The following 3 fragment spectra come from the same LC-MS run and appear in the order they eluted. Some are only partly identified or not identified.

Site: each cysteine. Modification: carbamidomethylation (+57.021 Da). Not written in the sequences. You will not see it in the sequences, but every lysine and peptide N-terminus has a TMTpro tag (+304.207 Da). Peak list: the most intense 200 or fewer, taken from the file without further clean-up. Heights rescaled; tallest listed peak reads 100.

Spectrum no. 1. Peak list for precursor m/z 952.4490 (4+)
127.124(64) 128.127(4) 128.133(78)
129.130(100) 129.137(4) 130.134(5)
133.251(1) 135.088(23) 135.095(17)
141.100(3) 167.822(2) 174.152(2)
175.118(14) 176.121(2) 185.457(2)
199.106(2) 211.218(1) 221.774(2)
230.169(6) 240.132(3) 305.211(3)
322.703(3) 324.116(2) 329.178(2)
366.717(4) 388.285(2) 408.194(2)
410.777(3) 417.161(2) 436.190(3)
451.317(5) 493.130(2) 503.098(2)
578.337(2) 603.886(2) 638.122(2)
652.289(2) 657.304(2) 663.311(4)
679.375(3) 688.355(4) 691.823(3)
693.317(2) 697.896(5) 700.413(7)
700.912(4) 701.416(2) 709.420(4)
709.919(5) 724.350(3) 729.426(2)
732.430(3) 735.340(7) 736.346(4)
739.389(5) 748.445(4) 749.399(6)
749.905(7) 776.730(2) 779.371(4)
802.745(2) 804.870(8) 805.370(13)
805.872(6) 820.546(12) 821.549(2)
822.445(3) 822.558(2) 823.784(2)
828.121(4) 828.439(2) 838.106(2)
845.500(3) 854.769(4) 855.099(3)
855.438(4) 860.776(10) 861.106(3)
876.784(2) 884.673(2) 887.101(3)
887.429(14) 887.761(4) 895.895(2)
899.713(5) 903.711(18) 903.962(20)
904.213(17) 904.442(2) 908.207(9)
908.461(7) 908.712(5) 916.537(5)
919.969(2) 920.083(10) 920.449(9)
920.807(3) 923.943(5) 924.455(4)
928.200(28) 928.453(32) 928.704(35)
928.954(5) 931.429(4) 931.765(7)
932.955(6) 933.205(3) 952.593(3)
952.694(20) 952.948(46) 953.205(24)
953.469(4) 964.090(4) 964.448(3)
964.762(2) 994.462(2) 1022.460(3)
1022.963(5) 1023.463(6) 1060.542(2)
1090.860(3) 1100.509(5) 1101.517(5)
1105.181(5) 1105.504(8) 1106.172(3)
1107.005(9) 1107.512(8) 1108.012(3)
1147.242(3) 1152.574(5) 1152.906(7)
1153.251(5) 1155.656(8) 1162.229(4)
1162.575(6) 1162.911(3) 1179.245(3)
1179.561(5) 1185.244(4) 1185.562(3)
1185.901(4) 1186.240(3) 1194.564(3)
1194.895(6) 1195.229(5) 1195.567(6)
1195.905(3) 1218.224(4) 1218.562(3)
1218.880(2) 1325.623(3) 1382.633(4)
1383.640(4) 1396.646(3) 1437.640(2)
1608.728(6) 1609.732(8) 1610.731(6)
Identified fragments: y1 +R = 175.12 | y6 = 735.34 | y9 +HLD = 1100.51 | y12 +PGA = 1325.62 | y12++ = 663.31 | y13 +G = 1382.63 | y13++ = 691.82 | y15 +PE = 1608.73 | y15++ = 804.87 | y20++ = 1022.46 | b6++ = 679.38 | b2-H3PO4 = 820.55 | b2-H3PO4++ = 410.78 | b8-H3PO4++ = 749.40 | b13-NH3++ = 994.46 | intact tag = 305.21 | tag reporter = 127.12 | tag reporter = 128.13 | tag reporter = 128.13 | tag reporter = 129.13 | tag reporter = 129.14 | tag reporter = 130.13 | y1 isotope = 176.12 | y6 isotope = 736.35 | b8-H3PO4++ isotope = 749.91 | y15++ isotope = 805.37 | y15++ 2nd isotope = 805.87 | b2-H3PO4 isotope = 821.55 | b2-H3PO4 2nd isotope = 822.56 | y20++ isotope = 1022.96 | y20++ 2nd isotope = 1023.46 | y9 isotope = 1101.52 | y13 isotope = 1383.64 | y15 isotope = 1609.73 | y15 2nd isotope = 1610.73
Likeliest peptide: KT(ph)PEGRAS(ph)PAPGSGHPEGPGAHLDMNSLDR, fairly high, 85%; or none of these, very low, 15%

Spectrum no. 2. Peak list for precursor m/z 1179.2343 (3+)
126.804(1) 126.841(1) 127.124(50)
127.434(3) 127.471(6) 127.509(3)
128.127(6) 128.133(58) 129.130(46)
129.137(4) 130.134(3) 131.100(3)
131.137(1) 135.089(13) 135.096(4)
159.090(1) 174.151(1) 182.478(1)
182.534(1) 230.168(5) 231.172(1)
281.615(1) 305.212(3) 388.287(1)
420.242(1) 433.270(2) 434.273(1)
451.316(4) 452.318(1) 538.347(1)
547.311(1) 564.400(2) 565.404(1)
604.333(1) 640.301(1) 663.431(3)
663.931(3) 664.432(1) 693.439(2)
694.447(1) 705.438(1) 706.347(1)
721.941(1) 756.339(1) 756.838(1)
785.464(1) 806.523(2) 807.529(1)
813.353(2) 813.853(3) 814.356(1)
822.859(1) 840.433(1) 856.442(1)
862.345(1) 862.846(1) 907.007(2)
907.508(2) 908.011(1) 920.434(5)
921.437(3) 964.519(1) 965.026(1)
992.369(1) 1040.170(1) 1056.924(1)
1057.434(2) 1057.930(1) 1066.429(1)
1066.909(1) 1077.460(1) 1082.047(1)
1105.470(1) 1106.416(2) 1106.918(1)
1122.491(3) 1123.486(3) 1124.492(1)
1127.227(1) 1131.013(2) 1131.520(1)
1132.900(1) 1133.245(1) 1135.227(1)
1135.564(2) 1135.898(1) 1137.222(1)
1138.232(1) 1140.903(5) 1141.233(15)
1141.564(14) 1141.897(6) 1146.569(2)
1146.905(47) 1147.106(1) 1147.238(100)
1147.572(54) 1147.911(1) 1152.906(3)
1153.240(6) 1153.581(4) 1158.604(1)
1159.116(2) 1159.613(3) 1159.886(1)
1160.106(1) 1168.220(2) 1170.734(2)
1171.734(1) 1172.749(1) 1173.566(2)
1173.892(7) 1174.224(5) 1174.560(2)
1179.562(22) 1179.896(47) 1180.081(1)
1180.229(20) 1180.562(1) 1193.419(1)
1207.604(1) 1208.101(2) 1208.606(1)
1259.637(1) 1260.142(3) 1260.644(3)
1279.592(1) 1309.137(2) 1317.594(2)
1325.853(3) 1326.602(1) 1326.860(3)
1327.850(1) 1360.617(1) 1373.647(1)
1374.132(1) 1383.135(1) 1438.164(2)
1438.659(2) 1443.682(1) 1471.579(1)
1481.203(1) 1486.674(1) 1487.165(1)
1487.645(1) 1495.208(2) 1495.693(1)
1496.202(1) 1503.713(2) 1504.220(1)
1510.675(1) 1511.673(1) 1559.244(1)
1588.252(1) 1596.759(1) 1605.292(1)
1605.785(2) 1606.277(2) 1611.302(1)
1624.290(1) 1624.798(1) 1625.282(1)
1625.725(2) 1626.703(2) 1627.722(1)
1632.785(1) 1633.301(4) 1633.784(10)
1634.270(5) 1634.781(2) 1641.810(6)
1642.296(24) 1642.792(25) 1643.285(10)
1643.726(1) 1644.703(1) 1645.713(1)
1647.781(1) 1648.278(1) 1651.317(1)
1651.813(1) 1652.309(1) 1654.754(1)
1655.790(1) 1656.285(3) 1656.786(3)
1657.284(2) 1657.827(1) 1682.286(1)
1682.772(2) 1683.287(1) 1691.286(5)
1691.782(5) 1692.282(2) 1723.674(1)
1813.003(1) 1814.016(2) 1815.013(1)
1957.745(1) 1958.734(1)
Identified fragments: y1 +K = 451.32 | y2 +L = 564.40 | y3 +E = 693.44 | y4 +I = 806.52 | y6 +SK = 1325.85 | y6++ = 663.43 | y8++ +ED = 785.46 | y10 +NE = 1813.00 | y10++ = 907.01 | y11++ +D = 964.52 | y14++ +RYS(ph) = 1207.60 | b1 +Q = 433.27 | b2 +N = 547.31 | b3 +G = 604.33 | b6 +SND = 920.43 | b8 +SD = 1122.49 | b12 = 1723.67 | b12++ = 862.35 | y14-H3PO4++ = 1158.60 | y16-H3PO4++ = 1259.64 | y20-NH3++ = 1486.67 | b8-NH3 = 1105.47 | b11-H3PO4 = 1510.68 | b12-H3PO4++ = 813.35 | b16-H3PO4++ = 1056.92 | parent-H3PO4+++ = 1146.57 | intact tag = 305.21 | tag reporter = 127.12 | tag reporter = 128.13 | tag reporter = 128.13 | tag reporter = 129.13 | tag reporter = 129.14 | tag reporter = 130.13 | tag reporter = 131.14 | b1 isotope = 434.27 | y1 isotope = 452.32 | y2 isotope = 565.40 | y6++ isotope = 663.93 | y6++ 2nd isotope = 664.43 | y3 isotope = 694.45 | y4 isotope = 807.53 | b12-H3PO4++ isotope = 813.85 | b12-H3PO4++ 2nd isotope = 814.36 | y10++ isotope = 907.51 | y10++ 2nd isotope = 908.01 | b6 isotope = 921.44 | y11++ isotope = 965.03 | b16-H3PO4++ isotope = 1057.43 | b16-H3PO4++ 2nd isotope = 1057.93 | b8 isotope = 1123.49 | b8 2nd isotope = 1124.49 | y14-H3PO4++ isotope = 1159.12 | y14-H3PO4++ 2nd isotope = 1159.61 | y14-H3PO4++ 3rd isotope = 1160.11 | y14++ isotope = 1208.10 | y14++ 2nd isotope = 1208.61 | y6 isotope = 1326.86 | y20-NH3++ isotope = 1487.17 | b11-H3PO4 isotope = 1511.67 | y10 isotope = 1814.02 | y10 2nd isotope = 1815.01
Likeliest peptide: QNGSNDSDRYS(ph)DNEEDSKIELK, high, 99%

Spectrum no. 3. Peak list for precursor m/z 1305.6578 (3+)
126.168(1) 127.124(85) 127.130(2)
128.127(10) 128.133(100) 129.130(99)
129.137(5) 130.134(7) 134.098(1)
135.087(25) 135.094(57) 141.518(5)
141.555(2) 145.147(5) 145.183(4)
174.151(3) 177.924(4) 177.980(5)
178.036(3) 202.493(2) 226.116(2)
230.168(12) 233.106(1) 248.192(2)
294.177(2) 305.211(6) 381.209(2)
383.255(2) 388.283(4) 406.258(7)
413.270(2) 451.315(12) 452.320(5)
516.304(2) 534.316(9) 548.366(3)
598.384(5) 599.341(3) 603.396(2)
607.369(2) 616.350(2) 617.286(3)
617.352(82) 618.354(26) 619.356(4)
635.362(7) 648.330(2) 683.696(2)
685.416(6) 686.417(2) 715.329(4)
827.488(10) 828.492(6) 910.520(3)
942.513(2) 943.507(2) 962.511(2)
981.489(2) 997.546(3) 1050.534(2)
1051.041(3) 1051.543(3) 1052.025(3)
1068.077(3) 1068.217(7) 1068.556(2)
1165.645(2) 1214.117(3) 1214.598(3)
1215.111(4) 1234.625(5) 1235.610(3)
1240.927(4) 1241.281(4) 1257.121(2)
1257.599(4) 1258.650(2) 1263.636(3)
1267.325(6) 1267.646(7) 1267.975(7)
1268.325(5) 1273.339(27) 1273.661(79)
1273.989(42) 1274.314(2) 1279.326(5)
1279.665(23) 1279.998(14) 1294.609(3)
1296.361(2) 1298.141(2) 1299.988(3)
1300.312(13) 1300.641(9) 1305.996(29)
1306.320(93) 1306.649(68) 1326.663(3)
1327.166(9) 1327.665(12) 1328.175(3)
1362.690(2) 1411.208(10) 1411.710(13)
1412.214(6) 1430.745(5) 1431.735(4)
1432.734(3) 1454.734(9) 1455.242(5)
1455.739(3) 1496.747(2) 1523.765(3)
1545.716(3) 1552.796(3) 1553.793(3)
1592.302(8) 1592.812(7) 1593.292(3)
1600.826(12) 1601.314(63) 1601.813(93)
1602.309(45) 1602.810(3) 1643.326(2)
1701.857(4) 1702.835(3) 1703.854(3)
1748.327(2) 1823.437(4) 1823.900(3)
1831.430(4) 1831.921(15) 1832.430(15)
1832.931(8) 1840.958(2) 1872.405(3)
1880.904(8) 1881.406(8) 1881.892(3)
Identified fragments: y1 +K = 451.32 | y2 +F = 598.38 | y3 +S = 685.42 | y5 +AA = 827.49 | y6 +D = 942.51 | y8 +YE = 1234.63 | y10 +PV = 1430.75 | y13 +PSS = 1701.86 | y16++ +ERL = 1050.53 | y19++ +PTE = 1214.12 | y21++ +PQ = 1326.66 | y27++ = 1600.83 | b1 +T = 406.26 | b2 +Q = 534.32 | b3 +T(ph) = 715.33 | b9 = 1263.64 | y27-NH3++ = 1592.30 | b2-H2O = 516.30 | b3-H3PO4 = 617.35 | b6-H3PO4 = 910.52 | b7-H3PO4 = 997.55 | b9-H3PO4 = 1165.65 | parent-NH3+++ = 1299.99 | internal PPV = 294.18 | internal PPVS = 381.21 | intact tag = 305.21 | tag reporter = 127.12 | tag reporter = 127.13 | tag reporter = 128.13 | tag reporter = 128.13 | tag reporter = 129.13 | tag reporter = 129.14 | tag reporter = 130.13 | y1 isotope = 452.32 | b3-H3PO4 isotope = 618.35 | b3-H3PO4 2nd isotope = 619.36 | y3 isotope = 686.42 | y5 isotope = 828.49 | y16++ isotope = 1051.04 | y16++ 2nd isotope = 1051.54 | parent-NH3+++ isotope = 1300.31 | parent-NH3+++ 2nd isotope = 1300.64 | y21++ isotope = 1327.17 | y21++ 2nd isotope = 1327.67 | y21++ 3rd isotope = 1328.18 | y27-NH3++ isotope = 1592.81
Likeliest peptide: TQT(ph)PPVSPAPQPTEERLPSSPVYEDAASFK, medium, 80%; or TQTPPVS(ph)PAPQPTEERLPSSPVYEDAASFK, very low, 15%
The site of the modification is ambiguous.

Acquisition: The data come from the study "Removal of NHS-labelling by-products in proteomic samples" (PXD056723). Organisms in this study: Homo sapiens and Bos taurus. Tryptic digests labelled with TMTpro, quenched/treated with Tris, hydroxylamine or methylamine (or methanol, ammonium hydroxide for protein mix, 3 h); channels pooled and phosphopeptides enriched with magnetic Zr IMAC beads; LC-MS/MS on Orbitrap Ascend. Conditions of this sample: strain: Expi293; material: cell line tryptic peptides; treatment: pooled quench conditions; extract: phosphopeptide enriched (Zr IMAC); pooled channels: Tris, hydroxylamine, methylamine quench. The proteins underwent trypsin digestion. Tandem mass spectra were obtained on Orbitrap Ascend by means of HCD fragmentation.